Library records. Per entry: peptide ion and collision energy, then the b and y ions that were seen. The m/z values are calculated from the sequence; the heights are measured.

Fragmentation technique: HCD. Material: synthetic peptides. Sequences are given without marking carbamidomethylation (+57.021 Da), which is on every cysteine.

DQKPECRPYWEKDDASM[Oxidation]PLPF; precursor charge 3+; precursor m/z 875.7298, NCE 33
166.0863;2.0% (y(1))|244.0928;15.0% (b(2))|263.1390;100.0% (y(2))|372.1878;2.0% (b(3))|376.2231;1.0% (y(3))|473.2758;1.0% (y(4))|598.2831;1.0% (b(5))|745.3301;2.0% (b(11)++)|
809.3776;1.0% (b(12)++)|866.8911;2.0% (b(13)++)|893.4073;1.0% (y(8))|914.4149;3.0% (b(7))|924.4045;2.0% (b(14)++)|959.9230;1.0% (b(15)++)|1003.4391;2.0% (b(16)++)|1014.4531;1.0% (y(16)++)|
1076.9568;2.0% (b(17)++)|1136.5293;2.0% (y(10))

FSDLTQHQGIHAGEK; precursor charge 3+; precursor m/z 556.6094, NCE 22
235.1077;16.0% (b(2))|350.1347;8.0% (b(3))|404.2140;1.0% (y(4))|463.2187;3.0% (b(4))|479.2249;1.0% (b(8)++)|488.7516;5.0% (y(9)++)|541.2729;4.0% (y(5))|552.7809;6.0% (y(10)++)|
603.3047;32.0% (y(11)++)|632.8071;3.0% (b(11)++)|659.8467;17.0% (y(12)++)|711.3784;4.0% (y(7))|717.3602;100.0% (y(13)++)|760.8762;81.0% (y(14)++)

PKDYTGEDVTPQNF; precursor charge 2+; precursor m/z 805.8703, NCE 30
166.0863;10.0% (y(1))|226.1550;9.0% (b(2))|280.1292;25.0% (y(2))|408.1878;9.0% (y(3))|453.6956;2.0% (b(8)++)|504.2453;6.0% (b(4))|505.2405;100.0% (y(4))|553.7537;2.0% (b(10)++)|
602.2800;4.0% (b(11)++)|605.2930;12.0% (b(5))|606.2882;16.0% (y(5))|662.3144;3.0% (b(6))|666.3093;7.0% (b(12)++)|705.3566;2.0% (y(6))|791.3570;15.0% (b(7))|906.3840;15.0% (b(8))|
1005.4524;31.0% (b(9))|1006.4476;10.0% (y(9))|1106.5000;91.0% (b(10))|1107.4952;37.0% (y(10))|1331.6113;13.0% (b(12))

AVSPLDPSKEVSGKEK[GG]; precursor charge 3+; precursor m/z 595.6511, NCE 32
171.1128;56.0% (b(2))|258.1448;20.0% (b(3))|261.1557;22.0% (y(1))|390.1983;10.0% (y(2))|509.7800;5.0% (y(8)++)|518.2933;7.0% (y(3))|575.3148;18.0% (y(4))|601.8224;78.0% (y(10)++)|
634.3301;4.0% (b(13)++)|659.3359;49.0% (y(11)++)|662.3468;62.0% (y(5))|715.8779;26.0% (y(12)++)|761.4152;23.0% (y(6))|764.4043;73.0% (y(13)++)|807.9203;100.0% (y(14)++)|890.4578;20.0% (y(7))|
1024.5310;6.0% (b(10))|1202.6376;32.0% (y(10))|1317.6644;5.0% (y(11))

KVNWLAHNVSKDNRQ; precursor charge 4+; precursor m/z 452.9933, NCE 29
147.0764;65.9% (y(1))|228.1707;4.5% (b(2))|266.6273;6.8% (y(4)++)|303.1775;6.8% (y(2))|330.6748;4.5% (y(5)++)|342.2136;4.5% (b(3))|366.5197;34.1% (y(9)+++)|374.1908;11.4% (y(6)++)|
390.1988;11.4% (y(10)+++)|417.2205;81.9% (y(3))|423.7250;9.1% (y(7)++)|425.2401;13.6% (b(7)++)|426.5753;4.5% (b(11)+++)|427.8935;4.5% (y(11)+++)|464.9176;20.5% (b(12)+++)|480.7465;31.8% (y(8)++)|
482.2616;25.0% (b(8)++)|489.9199;9.1% (y(12)+++)|527.9342;27.3% (y(13)+++)|531.7958;13.6% (b(9)++)|532.2474;63.7% (y(4))|549.2759;79.5% (y(9)++)|554.9656;4.5% (b(14)+++)|560.9570;31.8% (y(14)+++)|
575.3118;13.6% (b(10)++)|584.7945;100.0% (y(10)++)|641.3365;40.9% (y(11)++)|660.3423;13.6% (y(5))|712.4141;9.1% (b(6))|734.3762;22.7% (y(12)++)|747.3744;18.2% (y(6))|791.3976;9.1% (y(13)++)|
846.4428;4.5% (y(7))|849.4730;4.5% (b(7))|960.4857;9.1% (y(8))

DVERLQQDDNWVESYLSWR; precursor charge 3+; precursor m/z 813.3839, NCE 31
175.1190;9.0% (y(1))|215.1026;5.0% (b(2))|361.1983;8.0% (y(2))|448.2303;26.0% (y(3))|500.2463;7.0% (b(4))|550.2543;2.0% (b(9)++)|561.3143;24.0% (y(4))|607.2758;5.0% (b(10)++)|
613.3304;9.0% (b(5))|700.3155;34.0% (b(11)++)|724.3777;19.0% (y(5))|727.8386;6.0% (y(11)++)|741.3890;19.0% (b(6))|749.8497;2.0% (b(12)++)|811.4097;47.0% (y(6))|869.4476;11.0% (b(7))|
940.4523;100.0% (y(7))|984.4745;7.0% (b(8))|1039.5208;45.0% (y(8))|1099.5015;13.0% (b(9))|1112.5245;2.0% (y(17)++)|1213.5443;38.0% (b(10))|1225.6000;4.0% (y(9))|1339.6429;1.0% (y(10))|
1399.6237;9.0% (b(11))

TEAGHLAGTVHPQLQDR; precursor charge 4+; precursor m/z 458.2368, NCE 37
175.1190;26.0% (y(1))|231.0975;10.0% (b(2))|248.6112;1.0% (b(5)++)|290.1459;3.0% (y(2))|378.7036;24.0% (y(6)++)|418.2045;7.0% (y(3))|447.2330;13.0% (y(7)++)|491.2637;4.0% (y(13)+++)|
496.2150;4.0% (b(5))|496.7672;1.0% (y(8)++)|510.2708;1.0% (y(14)+++)|514.2671;2.0% (b(15)+++)|531.2885;24.0% (y(4))|547.2911;1.0% (y(9)++)|575.8018;6.0% (y(10)++)|609.2991;2.0% (b(6))|
611.3204;14.0% (y(11)++)|659.3471;21.0% (y(5))|667.8624;8.0% (y(12)++)|737.3577;2.0% (b(8))|756.3999;100.0% (y(6))|800.4211;2.0% (y(15)++)|893.4588;13.0% (y(7))|992.5272;2.0% (y(8))|
1150.5963;2.0% (y(10))|1221.6334;1.0% (y(11))

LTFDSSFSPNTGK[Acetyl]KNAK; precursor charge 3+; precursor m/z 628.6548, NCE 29
147.1128;24.0% (y(1))|215.1390;55.0% (b(2))|332.1928;8.0% (y(3))|460.2878;7.0% (y(4))|500.2827;40.0% (y(9)++)|543.7988;42.0% (y(10)++)|617.3329;23.0% (y(11)++)|660.8489;27.0% (y(12)++)|
687.4148;15.0% (y(6))|704.3650;81.0% (y(13)++)|761.8784;79.0% (y(14)++)|835.4127;100.0% (y(15)++)|885.9365;36.0% (y(16)++)|999.5582;56.0% (y(9))|1086.5902;32.0% (y(10))|1233.6586;5.0% (y(11))

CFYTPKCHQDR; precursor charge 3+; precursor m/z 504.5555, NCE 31
175.1190;12.0% (y(1))|278.1353;2.0% (y(4)++)|290.1459;2.0% (y(2))|308.1064;15.0% (b(2))|358.1507;6.0% (y(5)++)|418.2045;8.0% (y(3))|422.1982;12.0% (y(6)++)|470.7245;100.0% (y(7)++)|
521.2484;35.0% (y(8)++)|555.2634;13.0% (y(4))|572.2173;2.0% (b(4))|602.7800;33.0% (y(9)++)|669.2701;2.0% (b(5))|676.3142;12.0% (y(10)++)|715.2940;21.0% (y(5))|843.3890;6.0% (y(6))|
940.4418;19.0% (y(7))|1041.4894;1.0% (y(8))

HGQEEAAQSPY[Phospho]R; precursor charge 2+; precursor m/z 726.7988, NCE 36
175.1190;18.0% (y(1))|195.0876;100.0% (b(2))|323.1462;18.0% (b(3))|452.1888;19.0% (b(4))|515.2014;37.0% (y(3))|581.2314;9.0% (b(5))|602.2334;38.0% (y(4))|652.2686;14.0% (b(6))|
723.3057;10.0% (b(7))|801.3291;30.0% (y(6))|872.3662;48.0% (y(7))|1001.4088;16.0% (y(8))|1130.4514;25.0% (y(9))|1315.5315;91.0% (y(11))

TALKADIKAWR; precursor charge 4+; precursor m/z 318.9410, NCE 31
173.0921;8.0% (b(2))|175.1190;29.0% (y(1))|280.6688;12.0% (y(4)++)|337.2108;34.0% (y(5)++)|361.1983;22.0% (y(2))|367.5573;3.0% (y(9)+++)|394.7243;8.0% (y(6)++)|421.2607;4.0% (b(8)++)|
430.2429;22.0% (y(7)++)|432.2354;100.0% (y(3))|494.2903;32.0% (y(8)++)|550.8324;5.0% (y(9)++)|560.3303;55.0% (y(4))|673.4144;17.0% (y(5))|788.4413;17.0% (y(6))|859.4785;24.0% (y(7))

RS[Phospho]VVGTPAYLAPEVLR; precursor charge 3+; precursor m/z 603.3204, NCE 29
175.1190;4.0% (y(1))|288.2030;2.0% (y(2))|307.1870;25.0% (y(5)++)|342.7056;7.0% (y(6)++)|387.2714;3.0% (y(3))|389.1864;6.0% (b(7)++)|424.7049;10.0% (b(8)++)|480.7793;2.0% (y(8)++)|
506.2366;9.0% (b(9)++)|516.3140;4.0% (y(4))|522.2436;4.0% (b(4))|562.7786;2.0% (b(10)++)|564.8242;3.0% (y(10)++)|579.2650;3.0% (b(5))|613.3668;100.0% (y(5))|680.3127;12.0% (b(6))|
684.4039;58.0% (y(6))|797.4880;31.0% (y(7))|848.4026;51.0% (b(8))|960.5513;13.0% (y(8))|1011.4659;32.0% (b(9))|1031.5884;4.0% (y(9))|1124.5499;2.0% (b(10))|1128.6411;2.0% (y(10))|
1195.5872;2.0% (b(11))

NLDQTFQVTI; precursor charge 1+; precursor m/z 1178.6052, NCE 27
228.1343;44.0% (b(2))|343.1612;15.0% (b(3))|460.2766;17.0% (y(4))|471.2198;28.0% (b(4))|572.2675;77.0% (b(5))|607.3450;8.0% (y(5))|708.3926;5.0% (y(6))|719.3359;66.0% (b(6))|
847.3945;72.0% (b(7))|946.4629;100.0% (b(8))|1047.5105;21.0% (b(9))

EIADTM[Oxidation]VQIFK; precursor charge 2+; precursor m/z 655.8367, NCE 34
147.1128;64.0% (y(1))|243.1339;58.0% (b(2))|294.1812;100.0% (y(2))|314.1711;5.0% (b(3))|407.2653;50.0% (y(3))|441.7413;14.0% (y(7)++)|535.3239;48.0% (y(4))|634.3923;54.0% (y(5))|
781.4277;31.0% (y(6))|882.4753;54.0% (y(7))|904.4081;8.0% (b(8))|997.5023;48.0% (y(8))|1068.5394;94.0% (y(9))